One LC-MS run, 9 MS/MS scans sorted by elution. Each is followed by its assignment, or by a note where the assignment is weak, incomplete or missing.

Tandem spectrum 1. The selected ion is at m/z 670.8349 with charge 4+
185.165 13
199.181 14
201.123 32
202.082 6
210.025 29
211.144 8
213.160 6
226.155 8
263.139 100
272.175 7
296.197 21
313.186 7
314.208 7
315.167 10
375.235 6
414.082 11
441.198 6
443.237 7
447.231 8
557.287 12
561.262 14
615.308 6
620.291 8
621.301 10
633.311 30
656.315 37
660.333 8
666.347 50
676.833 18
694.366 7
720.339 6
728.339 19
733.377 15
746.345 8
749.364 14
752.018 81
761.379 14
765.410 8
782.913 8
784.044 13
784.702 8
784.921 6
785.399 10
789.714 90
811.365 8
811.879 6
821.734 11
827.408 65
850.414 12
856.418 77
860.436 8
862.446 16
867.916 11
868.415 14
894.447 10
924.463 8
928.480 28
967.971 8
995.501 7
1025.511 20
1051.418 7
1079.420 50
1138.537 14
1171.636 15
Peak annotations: {"201.123": "b2", "296.197": "b3-H2O", "314.208": "b3", "447.231": "y4", "633.311": "y5", "656.315": "y16+++", "728.339": "y18+++", "752.018": "y19+++", "789.714": "y20+++", "827.408": "y21+++", "856.418": "y22+++", "1138.537": "y10"}
Sequence: LSIIATDHTYRRN[Deamidated]FTAADWGQSR [high]
PTMs: deamidation on N13
Elemental formula: C117H178N36O37
Intensity explained: 40%
Protein: Collagen alpha-1(VI) chain (COL6A1, P12109)
Protein positions: 200-222
Stretches of unproven order: T6-D7, H8-N13, F14-D18, G20-R23

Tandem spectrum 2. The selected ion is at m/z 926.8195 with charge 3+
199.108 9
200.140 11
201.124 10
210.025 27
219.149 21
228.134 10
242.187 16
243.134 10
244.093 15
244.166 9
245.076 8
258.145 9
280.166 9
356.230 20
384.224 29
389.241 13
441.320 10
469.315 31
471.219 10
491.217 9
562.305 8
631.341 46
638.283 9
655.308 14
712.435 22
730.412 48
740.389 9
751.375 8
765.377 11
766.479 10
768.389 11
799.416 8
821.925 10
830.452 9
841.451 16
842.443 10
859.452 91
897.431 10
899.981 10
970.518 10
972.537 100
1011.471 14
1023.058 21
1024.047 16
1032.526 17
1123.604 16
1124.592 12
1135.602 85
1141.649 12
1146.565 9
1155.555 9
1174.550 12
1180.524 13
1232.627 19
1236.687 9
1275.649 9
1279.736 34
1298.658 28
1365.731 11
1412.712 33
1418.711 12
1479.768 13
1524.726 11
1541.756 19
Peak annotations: {"199.108": "PT internal", "200.140": "NI-CO internal", "201.124": "TV internal", "228.134": "NI internal", "242.187": "b2", "243.134": "LE internal", "244.093": "NE internal", "258.145": "y2-H2O", "356.230": "b3", "389.241": "y3", "441.320": "a4", "469.315": "b4", "471.219": "NENL internal", "562.305": "b10++", "631.341": "y5", "655.308": "PTVNEN internal", "730.412": "y6", "740.389": "b13++", "766.479": "b7", "821.925": "b14++", "841.451": "y7-H2O", "859.452": "y7", "972.537": "y8", "1123.604": "b10", "1135.602": "y9", "1146.565": "y19-NH3++", "1236.687": "b11", "1298.658": "y10", "1365.731": "b12", "1412.712": "y11", "1479.768": "b13", "1524.726": "y12-NH3", "1541.756": "y12"}
Sequence: LKNIPTVNENLENYYLEVNQLEK via the M+1 peak [high]
PTMs: none
Elemental formula: C124H197N31O41
Intensity explained: 64%
Protein: Lumican (LUM, P51884)
Protein positions: 266-288
Stretches of unproven order: L1-K2, P5-V7, N8-N10, N19-Q20, L21-K23

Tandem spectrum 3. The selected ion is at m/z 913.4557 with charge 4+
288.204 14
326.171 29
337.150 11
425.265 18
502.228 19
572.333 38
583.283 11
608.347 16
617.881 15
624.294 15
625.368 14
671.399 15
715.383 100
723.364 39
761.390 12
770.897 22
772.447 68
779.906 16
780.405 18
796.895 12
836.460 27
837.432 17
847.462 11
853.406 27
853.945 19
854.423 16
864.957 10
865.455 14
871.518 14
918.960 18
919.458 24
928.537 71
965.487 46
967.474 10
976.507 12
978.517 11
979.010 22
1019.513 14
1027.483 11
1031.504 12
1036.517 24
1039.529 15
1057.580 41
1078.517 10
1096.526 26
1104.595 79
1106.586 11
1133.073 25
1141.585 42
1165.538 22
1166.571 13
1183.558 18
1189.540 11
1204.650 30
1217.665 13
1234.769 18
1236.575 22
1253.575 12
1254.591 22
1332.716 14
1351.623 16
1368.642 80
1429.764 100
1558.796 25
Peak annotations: {"288.204": "y2", "326.171": "PLD internal", "425.265": "y3", "502.228": "PGAFE internal", "572.333": "y4", "583.283": "b11-H2O++", "624.294": "b6", "671.399": "y5", "715.383": "y13++", "723.364": "b7", "761.390": "y21+++", "770.897": "y14-H2O++", "772.447": "y6", "779.906": "y14++", "780.405": "y14++ isotope", "864.957": "y16++", "865.455": "y16++ isotope", "871.518": "y7", "928.537": "y8", "965.487": "b9", "979.010": "y18++", "1036.517": "y19++", "1057.580": "y9", "1078.517": "b10-H2O", "1096.526": "b10", "1133.073": "y21-NH3++", "1141.585": "y21++", "1165.538": "b11-H2O", "1183.558": "b11", "1204.650": "y10", "1236.575": "b12-H2O", "1254.591": "b12", "1332.716": "y12", "1351.623": "b13-NH3", "1368.642": "b13", "1429.764": "y13", "1558.796": "y14"}
Sequence: GMNALHVLEMSANPLDNNGIEPGAFEGVTVFHIR via the M+1 peak [high]
PTMs: none
Elemental formula: C160H249N45O49S2
Intensity explained: 71%
Protein: Asporin (ASPN, Q9BXN1)
Protein positions: 193-226
Stretches of unproven order: G1-H6, L8-E9, P14-L15, G19-I20, G23-A24, I33-R34

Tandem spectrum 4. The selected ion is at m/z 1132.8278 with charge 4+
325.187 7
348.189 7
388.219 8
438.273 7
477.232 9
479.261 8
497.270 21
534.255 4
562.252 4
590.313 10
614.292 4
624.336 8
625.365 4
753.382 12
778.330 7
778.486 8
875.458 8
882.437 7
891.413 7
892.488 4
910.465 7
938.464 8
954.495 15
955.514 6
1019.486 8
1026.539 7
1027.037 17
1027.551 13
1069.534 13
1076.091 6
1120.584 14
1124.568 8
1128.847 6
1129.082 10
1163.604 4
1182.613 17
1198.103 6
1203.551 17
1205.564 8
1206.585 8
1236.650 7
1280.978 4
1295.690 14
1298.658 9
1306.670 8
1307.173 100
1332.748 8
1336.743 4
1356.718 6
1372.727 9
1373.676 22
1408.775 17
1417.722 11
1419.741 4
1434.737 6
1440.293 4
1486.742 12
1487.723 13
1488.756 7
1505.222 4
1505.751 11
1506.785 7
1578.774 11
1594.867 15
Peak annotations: {"348.189": "y3", "477.232": "y4", "479.261": "IDHI internal", "590.313": "y5", "954.495": "y8", "1026.539": "y17++", "1027.037": "y17++ isotope", "1069.534": "y9", "1076.091": "y18++", "1124.568": "y19-NH3++", "1182.613": "y10", "1295.690": "y11", "1306.670": "y22++", "1307.173": "y22++ isotope", "1408.775": "y12", "1417.722": "y35+++", "1594.867": "y13"}
Sequence: YLYLRNNQIDHIDEKAFENVTDLQWLILDHNLLENSK via the M+1 peak [low]; else YLYLRNN[Deamidated]QIDHIDEKAFENVTDLQWLILDHNLLENSK [very low]; else YLYLRN[Deamidated]NQIDHIDEKAFENVTDLQWLILDHNLLENSK [very low]; else YLYLRNNQIDHIDEKAFEN[Deamidated]VTDLQWLILDHNLLENSK [very low]
Protein: Lumican (LUM, P51884)
Protein positions: 70-106

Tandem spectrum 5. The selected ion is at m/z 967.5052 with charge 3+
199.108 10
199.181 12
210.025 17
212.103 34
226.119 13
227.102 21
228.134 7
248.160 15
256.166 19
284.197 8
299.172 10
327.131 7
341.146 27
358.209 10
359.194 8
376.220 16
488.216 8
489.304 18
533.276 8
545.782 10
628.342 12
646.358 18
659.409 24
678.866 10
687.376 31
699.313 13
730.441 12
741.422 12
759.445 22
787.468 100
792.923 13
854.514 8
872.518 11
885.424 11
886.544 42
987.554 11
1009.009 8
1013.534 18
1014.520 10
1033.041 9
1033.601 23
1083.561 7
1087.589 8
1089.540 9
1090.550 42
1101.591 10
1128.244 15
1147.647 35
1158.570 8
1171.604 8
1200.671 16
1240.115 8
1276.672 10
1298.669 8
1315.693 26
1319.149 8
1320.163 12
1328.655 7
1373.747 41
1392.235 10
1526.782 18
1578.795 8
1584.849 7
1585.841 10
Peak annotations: {"199.108": "PE-CO internal", "199.181": "a2", "212.103": "PN internal", "227.102": "PE internal", "228.134": "VGA internal", "248.160": "y2", "284.197": "b3", "299.172": "GAGI internal", "327.131": "DPN internal", "341.146": "NPE internal", "358.209": "y3-H2O", "359.194": "y3-NH3", "376.220": "y3", "488.216": "PENF internal", "489.304": "y4", "628.342": "b7-H2O", "646.358": "b7", "659.409": "y6", "678.866": "y13-NH3++", "687.376": "y13++", "699.313": "PNPENF internal", "730.441": "y7", "741.422": "b8-H2O", "759.445": "b8", "787.468": "y8", "792.923": "y15++", "854.514": "b9-H2O", "872.518": "b9", "886.544": "y9", "987.554": "b10", "1014.520": "y19++", "1033.601": "y10", "1101.591": "b11", "1147.647": "y11", "1200.671": "b12", "1276.672": "y12", "1298.669": "b13-NH3", "1315.693": "b13", "1328.655": "y26-NH3++", "1373.747": "y13", "1526.782": "b15", "1584.849": "y15", "1585.841": "y15 isotope"}
Sequence: LLGFGSALLDNVDPNPENFVGAGIIQTK via the M+1 peak [moderate]; else LLGFGSALLDNVDPN[Deamidated]PENFVGAGIIQTK [very low]
A deamidated peptide is hard to tell from a heavier isotope of the unmodified one.
Protein: AP-2 complex subunit alpha-1 (AP2A1, O95782)
Protein positions: 908-935

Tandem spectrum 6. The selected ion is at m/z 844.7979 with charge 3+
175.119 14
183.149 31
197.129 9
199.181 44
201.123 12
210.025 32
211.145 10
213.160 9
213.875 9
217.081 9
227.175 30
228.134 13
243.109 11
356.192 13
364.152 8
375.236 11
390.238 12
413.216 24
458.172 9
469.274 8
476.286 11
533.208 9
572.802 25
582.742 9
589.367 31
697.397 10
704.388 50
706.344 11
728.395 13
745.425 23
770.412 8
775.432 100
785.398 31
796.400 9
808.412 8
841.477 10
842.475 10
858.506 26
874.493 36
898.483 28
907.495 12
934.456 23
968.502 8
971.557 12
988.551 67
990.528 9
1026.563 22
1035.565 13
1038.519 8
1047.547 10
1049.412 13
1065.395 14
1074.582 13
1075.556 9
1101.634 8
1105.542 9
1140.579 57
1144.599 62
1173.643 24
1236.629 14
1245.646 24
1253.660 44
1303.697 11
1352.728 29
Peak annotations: {"175.119": "y1", "199.181": "a2", "201.123": "SL internal", "227.175": "b2", "228.134": "LN internal", "243.109": "NQ internal", "356.192": "LNQ internal", "375.236": "y3", "390.238": "b3", "469.274": "LNQL internal", "476.286": "y4", "589.367": "y5", "704.388": "y6", "728.395": "b6-NH3", "745.425": "b6", "775.432": "y7", "841.477": "b7-NH3", "842.475": "b7-NH3 isotope", "858.506": "b7", "874.493": "y8", "988.551": "y9", "1101.634": "y10", "1144.599": "y20-NH3++", "1303.697": "y12"}
Sequence: IIYLNQLLQEDSLNVADLTSLR via the M+1 peak [high]
PTMs: none
Elemental formula: C112H187N29O37
Intensity explained: 49%
Protein: Proteasome activator complex subunit 2 (PSME2, Q9UL46)
Protein positions: 40-61
Stretches of unproven order: L4-Q6, L8-E10, D11-S12, S20-L21

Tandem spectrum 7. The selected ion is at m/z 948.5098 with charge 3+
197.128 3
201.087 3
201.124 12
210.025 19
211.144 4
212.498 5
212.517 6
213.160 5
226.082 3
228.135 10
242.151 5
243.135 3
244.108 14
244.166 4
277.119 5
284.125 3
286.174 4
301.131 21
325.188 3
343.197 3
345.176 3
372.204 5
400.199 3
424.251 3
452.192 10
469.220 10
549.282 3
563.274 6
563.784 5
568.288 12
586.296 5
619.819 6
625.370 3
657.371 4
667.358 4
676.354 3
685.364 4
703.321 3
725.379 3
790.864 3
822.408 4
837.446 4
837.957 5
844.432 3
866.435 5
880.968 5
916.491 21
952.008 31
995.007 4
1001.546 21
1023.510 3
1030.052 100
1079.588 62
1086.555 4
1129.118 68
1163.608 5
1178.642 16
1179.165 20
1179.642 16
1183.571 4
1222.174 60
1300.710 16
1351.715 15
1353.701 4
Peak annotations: {"201.124": "VT internal", "213.160": "LV internal", "228.135": "GVA internal", "242.151": "QL internal", "243.135": "EI internal", "244.108": "b2", "286.174": "VSV internal", "301.131": "b3", "343.197": "GVSV internal", "372.204": "a4", "400.199": "b4", "469.220": "b5-H2O", "568.288": "b6-H2O", "586.296": "b6", "657.371": "a7", "667.358": "b7-H2O", "685.364": "b7", "837.446": "y15++", "880.968": "y16++", "916.491": "y17++", "952.008": "y18++", "1001.546": "y19++", "1030.052": "y20++", "1079.588": "y21++", "1129.118": "y22++", "1178.642": "y23++", "1222.174": "y24++"}
Sequence: GWGVSVVVGVAASGEEIATRPFQLVTGR via the M+1 peak [high]
PTMs: none
Elemental formula: C127H204N36O38
Intensity explained: 70%
Protein: Alcohol dehydrogenase class-3 (ADH5, P11766)
Protein positions: 285-312
Stretches of unproven order: G1-W2, G14-R28

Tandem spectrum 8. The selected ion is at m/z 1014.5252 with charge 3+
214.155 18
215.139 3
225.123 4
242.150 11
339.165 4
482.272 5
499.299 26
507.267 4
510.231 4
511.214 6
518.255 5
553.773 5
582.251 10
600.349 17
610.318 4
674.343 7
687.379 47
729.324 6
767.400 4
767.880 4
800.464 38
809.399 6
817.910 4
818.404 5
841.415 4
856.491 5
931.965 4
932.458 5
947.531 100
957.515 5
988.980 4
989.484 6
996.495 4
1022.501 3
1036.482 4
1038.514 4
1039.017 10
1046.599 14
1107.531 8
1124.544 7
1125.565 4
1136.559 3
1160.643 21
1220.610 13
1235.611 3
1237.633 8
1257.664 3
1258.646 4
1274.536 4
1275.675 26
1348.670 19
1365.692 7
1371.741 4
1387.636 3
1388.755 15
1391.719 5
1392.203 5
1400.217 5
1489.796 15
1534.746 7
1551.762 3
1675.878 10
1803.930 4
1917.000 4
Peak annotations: {"214.155": "a2", "215.139": "TL internal", "225.123": "b2-NH3", "242.150": "b2", "339.165": "b3-NH3", "482.272": "y4-NH3", "499.299": "y4", "510.231": "b5-H2O", "511.214": "b5-NH3", "518.255": "b10-H2O++", "553.773": "b11-H2O++", "582.251": "b6-NH3", "600.349": "y5", "610.318": "b12-H2O++", "674.343": "b13-H2O++", "687.379": "y6", "729.324": "b7-NH3", "767.880": "b14-NH3++", "800.464": "y7", "817.910": "b15-H2O++", "818.404": "b15-NH3++", "841.415": "b8-H2O", "931.965": "b17-H2O++", "932.458": "b17-NH3++", "947.531": "y8", "988.980": "b18-H2O++", "989.484": "b18-NH3++", "1036.482": "b10-NH3", "1038.514": "b19-H2O++", "1039.017": "b19-NH3++", "1046.599": "y9", "1107.531": "b11-NH3", "1124.544": "b11", "1160.643": "y10", "1220.610": "b12-NH3", "1237.633": "b12", "1257.664": "y11-H2O", "1258.646": "y11-NH3", "1275.675": "y11", "1348.670": "b13-NH3", "1365.692": "b13", "1388.755": "y12", "1400.217": "y25++", "1489.796": "y13", "1534.746": "b14-NH3", "1551.762": "b14", "1675.878": "y14", "1803.930": "y15"}
Sequence: QLNGDAFIGHALQWTLDNVFLSTPNLR via the M+1 peak [high]
PTMs: none
Elemental formula: C138H210N38O40
Intensity explained: 90%
Protein: Collagen alpha-6(VI) chain (COL6A6, A6NMZ7)
Protein positions: 2054-2080
Stretches of unproven order: Q1-L2, N3-A11, P24-R27

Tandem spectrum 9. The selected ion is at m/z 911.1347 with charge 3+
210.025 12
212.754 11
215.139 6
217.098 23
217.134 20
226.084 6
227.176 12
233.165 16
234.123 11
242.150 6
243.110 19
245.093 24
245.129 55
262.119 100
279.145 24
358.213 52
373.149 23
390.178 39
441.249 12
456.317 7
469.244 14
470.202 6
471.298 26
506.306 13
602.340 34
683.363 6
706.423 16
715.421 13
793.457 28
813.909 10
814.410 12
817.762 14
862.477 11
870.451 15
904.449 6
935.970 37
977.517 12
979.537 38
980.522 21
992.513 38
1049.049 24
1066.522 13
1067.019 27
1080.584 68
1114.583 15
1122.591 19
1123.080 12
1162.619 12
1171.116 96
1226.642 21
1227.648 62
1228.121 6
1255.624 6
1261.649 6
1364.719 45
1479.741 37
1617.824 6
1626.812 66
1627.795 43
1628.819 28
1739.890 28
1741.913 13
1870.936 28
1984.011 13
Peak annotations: {"217.134": "PF-CO internal", "227.176": "II internal", "234.123": "a2", "243.110": "NQ internal", "245.093": "b2-NH3", "245.129": "PF internal", "262.119": "b2", "358.213": "PFI internal", "373.149": "b3-NH3", "390.178": "b3", "470.202": "b4-NH3", "471.298": "PFII internal", "506.306": "y4", "602.340": "PFIIM internal", "706.423": "y6", "715.421": "PFIIMI internal", "793.457": "y7", "813.909": "y13++", "814.410": "y13++ isotope", "870.451": "y14++", "935.970": "y15++", "979.537": "y8", "992.513": "y16++", "1049.049": "y17++", "1080.584": "y9", "1122.591": "y18++", "1171.116": "y19++", "1226.642": "y20-NH3++", "1227.648": "y10", "1364.719": "y11", "1479.741": "y12", "1626.812": "y13", "1739.890": "y14", "1870.936": "y15", "1984.011": "y16"}
Sequence: FNQPFIIMIFDHFTWSSLFLAR via the M+1 peak [high]
PTMs: none
Elemental formula: C134H188N30O30S
Intensity explained: 74%
Protein: Corticosteroid-binding globulin (SERPINA6, P08185)
Protein positions: 379-400
Stretches of unproven order: F1-N2, S17-L18, F19-R22

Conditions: The sample comes from Homo sapiens. Recorded for this sample: material: lung tissue; clinical group: lung adenocarcinoma tumor; method: nanoLC-MS/MS, Q Exactive Plus, data-dependent, label-free. Proteolysis: trypsin. Precursor fragmentation: HCD.